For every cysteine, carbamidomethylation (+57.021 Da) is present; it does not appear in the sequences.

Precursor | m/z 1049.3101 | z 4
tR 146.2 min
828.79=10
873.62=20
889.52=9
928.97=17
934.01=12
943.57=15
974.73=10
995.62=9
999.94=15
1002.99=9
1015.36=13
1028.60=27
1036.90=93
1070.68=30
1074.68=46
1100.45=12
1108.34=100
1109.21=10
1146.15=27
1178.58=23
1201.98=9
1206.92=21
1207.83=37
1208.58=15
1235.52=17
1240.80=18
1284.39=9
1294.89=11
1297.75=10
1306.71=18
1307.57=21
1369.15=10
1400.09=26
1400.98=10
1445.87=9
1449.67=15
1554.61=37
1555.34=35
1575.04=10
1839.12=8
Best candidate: AQQFVDALTLPLVSVSLGGVETILSHPATMSHAALPEEVR[+10.0083], very likely
Modified residues: a heavy SILAC label on R40
Molecular formula: C180[13C]6H303N45[15N]4O58S
Calculated monoisotopic mass: 4193.2070 Da
Mass error: +1.0 ppm
Explained intensity: 56%
Cleavages seen: 10 of 39
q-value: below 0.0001
From protein: cysteine-S-conjugate beta-lyase (NWMN_0350, A0A0H3K6W7)
Location: 303-342
Organism: Staphylococcus aureus
Neutral mass: 4193.211 Da
Stretches of unproven order: A1-F4, D6-L8, P11-L12, S14-V15, S16-L17, G19-R40
Assignments:
mz,ion
1108.34,y32³⁺
1036.90,y30³⁺
1074.68,y31³⁺
1207.83,y35³⁺
1554.61,y30²⁺
1400.09,y27²⁺
1178.58,y22²⁺
1206.92,y23²⁺
873.62,b8
1240.80,y36³⁺
1306.71,y25²⁺
1449.67,y28²⁺
1100.45,y20²⁺ or y10-H2O
1297.75,b12

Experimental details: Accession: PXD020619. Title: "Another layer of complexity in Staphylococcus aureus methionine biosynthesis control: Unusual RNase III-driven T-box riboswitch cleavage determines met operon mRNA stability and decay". Species of origin: Staphylococcus aureus subsp. aureus str. Newman. Digestion protease: trypsin. The data were collected using CID fragmentation. The fragment scans are low resolution (about ±0.5 m/z).